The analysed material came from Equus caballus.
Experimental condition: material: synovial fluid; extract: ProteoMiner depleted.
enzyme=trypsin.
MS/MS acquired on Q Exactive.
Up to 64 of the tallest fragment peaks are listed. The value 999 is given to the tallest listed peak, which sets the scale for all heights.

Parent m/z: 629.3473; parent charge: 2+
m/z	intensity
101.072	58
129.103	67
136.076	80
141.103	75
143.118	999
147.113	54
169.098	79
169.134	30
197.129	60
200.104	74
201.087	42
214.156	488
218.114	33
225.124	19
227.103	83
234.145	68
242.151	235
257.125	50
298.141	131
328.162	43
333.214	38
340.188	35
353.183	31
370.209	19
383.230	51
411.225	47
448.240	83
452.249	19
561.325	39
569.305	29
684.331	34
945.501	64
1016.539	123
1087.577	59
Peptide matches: {"[Carbamidomethyl]-LAAGAQQIDVSK": "favoured, 80%"}
Precursor neutral mass: 1256.680 Da
Marked peaks: 143.118 a1 | 214.156 a2 | 242.151 b2 | 1016.539 y10 | 448.240 y4 | 200.104 int(AQ) | 234.145 y2 | 129.103 y1-H2O | 945.501 y9 | 1087.577 y11 | 101.072 immonium Q | 147.113 y1 | 257.125 int(QQ) | 328.162 int(AQQ) | 561.325 y5 | 333.214 y3 | 569.305 b6 | 370.209 b4